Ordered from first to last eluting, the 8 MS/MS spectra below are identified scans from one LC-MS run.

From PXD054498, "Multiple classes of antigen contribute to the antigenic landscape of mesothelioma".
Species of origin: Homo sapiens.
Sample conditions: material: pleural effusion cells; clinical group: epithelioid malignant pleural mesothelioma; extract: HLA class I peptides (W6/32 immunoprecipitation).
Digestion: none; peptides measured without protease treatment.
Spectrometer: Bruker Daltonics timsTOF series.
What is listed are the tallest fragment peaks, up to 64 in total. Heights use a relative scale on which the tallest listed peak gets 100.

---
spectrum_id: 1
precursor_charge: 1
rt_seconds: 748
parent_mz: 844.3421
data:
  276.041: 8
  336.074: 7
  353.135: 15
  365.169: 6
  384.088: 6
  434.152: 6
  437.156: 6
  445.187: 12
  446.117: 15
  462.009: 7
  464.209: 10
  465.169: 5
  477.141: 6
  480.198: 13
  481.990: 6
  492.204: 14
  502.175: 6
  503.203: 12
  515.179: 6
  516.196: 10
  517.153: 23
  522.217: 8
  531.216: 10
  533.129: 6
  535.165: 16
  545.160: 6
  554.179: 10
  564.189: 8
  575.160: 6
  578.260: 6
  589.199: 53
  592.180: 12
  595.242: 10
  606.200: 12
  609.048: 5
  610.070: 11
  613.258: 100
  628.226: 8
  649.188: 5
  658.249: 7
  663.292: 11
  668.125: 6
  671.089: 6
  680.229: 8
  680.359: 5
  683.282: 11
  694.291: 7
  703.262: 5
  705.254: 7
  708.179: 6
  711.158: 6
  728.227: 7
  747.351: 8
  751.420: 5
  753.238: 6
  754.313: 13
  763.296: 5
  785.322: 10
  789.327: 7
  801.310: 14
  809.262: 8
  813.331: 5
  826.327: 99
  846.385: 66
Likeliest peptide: SGSPYGGGY
Match probability: 95%
Modified residues: none; Chemical formula: C37H49N9O14; Protein match: Heterogeneous nuclear ribonucleoprotein A3 (HNRNPA3, P51991); Residues: 356-364; Taxon: Homo sapiens; Stretches of unproven order: S1-S3
Fragment annotation: 353.135 is y4, 464.209 is a5, 492.204 is b5, 516.196 is y5, 531.216 is b6-H2O, 613.258 is y6, 663.292 is b8, 826.327 is precursor-H2O

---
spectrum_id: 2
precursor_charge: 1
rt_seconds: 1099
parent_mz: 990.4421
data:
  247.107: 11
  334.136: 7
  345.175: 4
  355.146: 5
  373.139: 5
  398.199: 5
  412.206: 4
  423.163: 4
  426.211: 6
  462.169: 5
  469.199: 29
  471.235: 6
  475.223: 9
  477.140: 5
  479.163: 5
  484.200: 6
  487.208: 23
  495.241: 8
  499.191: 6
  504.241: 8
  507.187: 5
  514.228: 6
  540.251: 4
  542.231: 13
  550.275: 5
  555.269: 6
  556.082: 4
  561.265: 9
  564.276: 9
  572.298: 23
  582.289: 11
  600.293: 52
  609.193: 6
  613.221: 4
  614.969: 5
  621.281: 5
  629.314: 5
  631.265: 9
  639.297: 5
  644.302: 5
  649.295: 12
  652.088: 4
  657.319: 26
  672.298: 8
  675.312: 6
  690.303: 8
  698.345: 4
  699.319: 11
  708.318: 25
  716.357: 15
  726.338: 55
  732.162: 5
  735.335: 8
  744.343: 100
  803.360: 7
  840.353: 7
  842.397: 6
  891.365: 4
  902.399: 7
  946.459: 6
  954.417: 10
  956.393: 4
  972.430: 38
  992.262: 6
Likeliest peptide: SPASSGIGSPM
Match probability: 95%
Modified residues: none; Chemical formula: C40H67N11O16S; Protein match: Selenocysteine insertion sequence-binding protein 2-like (SECISBP2L, Q93073); Residues: 651-661; Taxon: Homo sapiens; Stretches of unproven order: S1-A3, P10-M11
Fragment annotation: 247.107 is y2, 334.136 is y3, 345.175 is internal-SSGI, 469.199 is b6-H2O, 487.208 is b6, 504.241 is y5, 561.265 is y6, 572.298 is a7, 582.289 is b7-H2O, 600.293 is b7, 629.314 is a8, 639.297 is b8-H2O, 657.319 is b8, 716.357 is a9, 726.338 is b9-H2O, 735.335 is y8, 744.343 is b9, 972.430 is precursor-H2O

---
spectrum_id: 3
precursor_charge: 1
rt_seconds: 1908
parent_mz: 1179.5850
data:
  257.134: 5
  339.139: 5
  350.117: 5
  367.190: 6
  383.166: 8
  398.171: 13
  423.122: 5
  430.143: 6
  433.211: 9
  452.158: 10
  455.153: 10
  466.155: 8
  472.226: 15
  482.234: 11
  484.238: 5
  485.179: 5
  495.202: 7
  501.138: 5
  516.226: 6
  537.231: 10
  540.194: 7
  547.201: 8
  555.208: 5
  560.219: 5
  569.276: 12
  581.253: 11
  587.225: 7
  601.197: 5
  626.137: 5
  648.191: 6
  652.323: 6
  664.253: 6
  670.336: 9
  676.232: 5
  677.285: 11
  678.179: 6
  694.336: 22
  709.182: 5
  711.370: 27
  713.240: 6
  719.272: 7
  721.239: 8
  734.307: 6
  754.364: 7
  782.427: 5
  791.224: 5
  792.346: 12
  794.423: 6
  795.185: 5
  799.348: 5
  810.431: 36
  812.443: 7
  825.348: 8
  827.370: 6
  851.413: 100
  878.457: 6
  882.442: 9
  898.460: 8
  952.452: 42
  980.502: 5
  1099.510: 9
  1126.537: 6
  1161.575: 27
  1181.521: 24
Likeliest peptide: QVTPGDIVSTY
Match probability: 85%
Not ruled out: something else 15%
Modified residues: none; Chemical formula: C52H82N12O19; Protein match: Bromodomain-containing protein 7 (BRD7, Q9NPI1); Residues: 599-609; Taxon: Homo sapiens; Stretches of unproven order: Q1-V2, G5-I7, S9-Y11
Fragment annotation: 581.253 is b6-NH3, 694.336 is b7-NH3, 711.370 is b7, 754.364 is y7, 810.431 is b8, 851.413 is y8, 952.452 is y9, 980.502 is b10-H2O, 1161.575 is precursor-H2O

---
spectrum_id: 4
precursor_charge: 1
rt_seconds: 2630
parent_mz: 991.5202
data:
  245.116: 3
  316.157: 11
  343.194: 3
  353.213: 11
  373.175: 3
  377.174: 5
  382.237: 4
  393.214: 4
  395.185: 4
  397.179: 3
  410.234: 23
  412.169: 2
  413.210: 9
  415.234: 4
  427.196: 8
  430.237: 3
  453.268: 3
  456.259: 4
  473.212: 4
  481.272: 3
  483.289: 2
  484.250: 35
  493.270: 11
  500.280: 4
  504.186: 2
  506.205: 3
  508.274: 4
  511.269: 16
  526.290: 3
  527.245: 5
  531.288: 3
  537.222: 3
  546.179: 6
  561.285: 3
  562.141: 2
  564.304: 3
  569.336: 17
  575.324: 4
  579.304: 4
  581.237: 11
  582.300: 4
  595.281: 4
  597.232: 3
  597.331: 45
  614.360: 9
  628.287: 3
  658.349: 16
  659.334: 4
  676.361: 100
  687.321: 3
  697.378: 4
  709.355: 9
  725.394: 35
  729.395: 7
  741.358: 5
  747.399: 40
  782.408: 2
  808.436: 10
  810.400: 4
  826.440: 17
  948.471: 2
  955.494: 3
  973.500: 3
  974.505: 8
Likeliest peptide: PFAPAIQTF
Match probability: 99%
Modified residues: none; Chemical formula: C49H70N10O12; Protein match: Ubiquitin-like modifier-activating enzyme 7 (UBA7, P41226); Residues: 898-906; Taxon: Homo sapiens; Stretches of unproven order: P1-F2
Fragment annotation: 316.157 is b3, 343.194 is internal-IQT, 353.213 is internal-APAI, 377.174 is y3-H2O, 395.185 is y3, 410.234 is internal-PAIQ, 413.210 is b4, 456.259 is a5, 484.250 is b5, 508.274 is y4, 561.285 is y5-H2O, 569.336 is a6, 579.304 is y5, 597.331 is b6, 658.349 is y6-H2O, 659.334 is y6-NH3, 676.361 is y6, 725.394 is b7, 729.395 is y7-H2O, 747.399 is y7, 808.436 is b8-H2O, 826.440 is b8, 973.500 is precursor-H2O, 974.505 is precursor-NH3

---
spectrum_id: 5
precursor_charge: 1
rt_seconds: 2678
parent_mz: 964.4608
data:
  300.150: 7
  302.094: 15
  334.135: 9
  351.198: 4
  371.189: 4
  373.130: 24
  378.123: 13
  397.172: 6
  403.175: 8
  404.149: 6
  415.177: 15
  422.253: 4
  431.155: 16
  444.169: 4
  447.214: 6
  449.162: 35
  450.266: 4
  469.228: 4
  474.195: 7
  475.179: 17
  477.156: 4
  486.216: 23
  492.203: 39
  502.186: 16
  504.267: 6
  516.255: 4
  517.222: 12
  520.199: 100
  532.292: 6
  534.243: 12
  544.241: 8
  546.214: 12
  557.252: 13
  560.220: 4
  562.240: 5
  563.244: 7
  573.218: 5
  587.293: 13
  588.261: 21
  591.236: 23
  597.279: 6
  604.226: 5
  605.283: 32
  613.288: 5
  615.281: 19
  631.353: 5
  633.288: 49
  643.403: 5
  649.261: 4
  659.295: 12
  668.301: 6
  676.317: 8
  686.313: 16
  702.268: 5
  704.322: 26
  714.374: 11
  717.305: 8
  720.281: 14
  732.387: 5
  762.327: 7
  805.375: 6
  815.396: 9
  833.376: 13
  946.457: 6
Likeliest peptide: AFDDAIAEL
Match probability: 99%
Modified residues: none; Chemical formula: C43H65N9O16; Stretches of unproven order: A1-D3
Fragment annotation: 300.150 is internal-DAI, 302.094 is internal-DDA, 334.135 is b3, 371.189 is internal-DAIA, 378.123 is internal-FDD, 415.177 is internal-DDAI, 431.155 is b4-H2O, 449.162 is b4, 492.203 is a5, 502.186 is b5-H2O, 520.199 is b5, 605.283 is a6, 615.281 is b6-H2O, 633.288 is b6, 686.313 is b7-H2O, 704.322 is b7, 805.375 is a8, 833.376 is b8, 946.457 is precursor-H2O

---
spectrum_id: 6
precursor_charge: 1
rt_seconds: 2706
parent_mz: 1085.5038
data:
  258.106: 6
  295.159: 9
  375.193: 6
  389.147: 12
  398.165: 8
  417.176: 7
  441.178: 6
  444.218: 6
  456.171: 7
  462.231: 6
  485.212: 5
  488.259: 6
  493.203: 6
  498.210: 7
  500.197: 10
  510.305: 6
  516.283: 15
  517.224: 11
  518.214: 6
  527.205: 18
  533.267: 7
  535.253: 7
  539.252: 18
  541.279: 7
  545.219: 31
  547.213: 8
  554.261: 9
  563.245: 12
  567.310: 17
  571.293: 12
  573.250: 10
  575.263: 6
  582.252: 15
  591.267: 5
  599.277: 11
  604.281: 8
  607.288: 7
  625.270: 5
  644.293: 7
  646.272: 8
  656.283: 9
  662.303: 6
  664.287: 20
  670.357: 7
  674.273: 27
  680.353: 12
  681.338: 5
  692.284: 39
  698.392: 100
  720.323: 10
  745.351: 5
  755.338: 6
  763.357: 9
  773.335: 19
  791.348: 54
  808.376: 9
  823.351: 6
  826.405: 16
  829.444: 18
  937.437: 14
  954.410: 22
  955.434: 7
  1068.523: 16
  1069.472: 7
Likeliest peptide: EEASGAFVYL
Match probability: 99%
Modified residues: none; Chemical formula: C50H72N10O17; Protein match: Tyrosine-protein phosphatase non-receptor type 6 (PTPN6, P29350); Residues: 200-209; Taxon: Homo sapiens; Stretches of unproven order: E1-A6
Fragment annotation: 295.159 is y2, 375.193 is internal-GAFV, 456.171 is b5-H2O, 517.224 is a6, 527.205 is b6-H2O, 545.219 is b6, 664.287 is a7, 674.273 is b7-H2O, 692.284 is b7, 763.357 is a8, 773.335 is b8-H2O, 791.348 is b8, 954.410 is b9

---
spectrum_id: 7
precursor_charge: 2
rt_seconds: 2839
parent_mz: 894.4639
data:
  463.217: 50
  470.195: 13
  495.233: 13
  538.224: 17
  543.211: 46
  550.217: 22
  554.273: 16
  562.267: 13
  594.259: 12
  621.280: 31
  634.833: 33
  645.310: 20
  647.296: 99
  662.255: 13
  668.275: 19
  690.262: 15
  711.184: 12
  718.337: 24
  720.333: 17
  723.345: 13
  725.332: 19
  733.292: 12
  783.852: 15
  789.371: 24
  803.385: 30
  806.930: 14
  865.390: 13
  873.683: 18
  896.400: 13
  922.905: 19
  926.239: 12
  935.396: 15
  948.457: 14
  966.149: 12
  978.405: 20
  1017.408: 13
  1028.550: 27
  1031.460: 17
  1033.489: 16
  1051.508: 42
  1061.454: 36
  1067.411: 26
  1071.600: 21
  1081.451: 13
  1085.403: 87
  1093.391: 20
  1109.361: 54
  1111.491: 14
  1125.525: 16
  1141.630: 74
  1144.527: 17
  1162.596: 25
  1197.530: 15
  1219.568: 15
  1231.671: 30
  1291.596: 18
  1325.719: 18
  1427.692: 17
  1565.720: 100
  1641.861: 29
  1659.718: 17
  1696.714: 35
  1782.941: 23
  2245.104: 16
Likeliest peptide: LVLSDRAPFAAPSPFAE
Match probability: 90%
Modified residues: none; Chemical formula: C83H126N20O24; Protein match: Thymidine phosphorylase (TYMP, P19971); Residues: 459-475; Taxon: Homo sapiens; Stretches of unproven order: L1-A7, P8-F9, P12-S13, P14-E17
Fragment annotation: 463.217 is y4, 647.296 is y6, 718.337 is y7, 723.345 is y14-NH3^2+, 789.371 is y8, 1033.489 is y10, 1141.630 is b11, 1325.719 is b13

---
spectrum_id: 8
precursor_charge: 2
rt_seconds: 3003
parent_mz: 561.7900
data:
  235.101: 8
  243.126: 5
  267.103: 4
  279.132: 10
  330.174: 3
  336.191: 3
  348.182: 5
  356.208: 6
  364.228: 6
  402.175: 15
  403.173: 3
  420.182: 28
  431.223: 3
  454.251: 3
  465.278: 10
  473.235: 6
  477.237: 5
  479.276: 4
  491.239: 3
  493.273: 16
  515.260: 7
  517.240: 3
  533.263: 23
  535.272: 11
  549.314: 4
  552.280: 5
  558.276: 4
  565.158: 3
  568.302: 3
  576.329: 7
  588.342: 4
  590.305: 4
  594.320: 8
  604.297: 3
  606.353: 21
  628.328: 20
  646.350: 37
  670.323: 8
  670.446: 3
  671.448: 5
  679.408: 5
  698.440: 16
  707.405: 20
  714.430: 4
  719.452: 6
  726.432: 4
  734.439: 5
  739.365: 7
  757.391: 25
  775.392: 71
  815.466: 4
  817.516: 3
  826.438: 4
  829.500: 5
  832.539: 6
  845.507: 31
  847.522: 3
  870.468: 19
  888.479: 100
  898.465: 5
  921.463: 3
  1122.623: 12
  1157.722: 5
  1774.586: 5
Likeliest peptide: SFLEILHTY
Match probability: 95%
Modified residues: none; Chemical formula: C54H79N11O15; Protein match: Paired amphipathic helix protein Sin3b (SIN3B, O75182); Residues: 185-193; Taxon: Homo sapiens; Stretches of unproven order: S1-F2, H7-Y9
Fragment annotation: 235.101 is b2, 243.126 is internal-LE, 330.174 is b3-H2O, 348.182 is b3, 356.208 is internal-LEI, 364.228 is internal-ILH, 402.175 is y3-H2O, 403.173 is y3-H2O iso1, 420.182 is y3, 465.278 is internal-ILHT, 477.237 is b4, 493.273 is internal-EILH, 515.260 is y4-H2O, 533.263 is y4, 590.305 is b5, 628.328 is y5-H2O, 646.350 is y5, 757.391 is y6-H2O, 775.392 is y6, 870.468 is y7-H2O, 888.479 is y7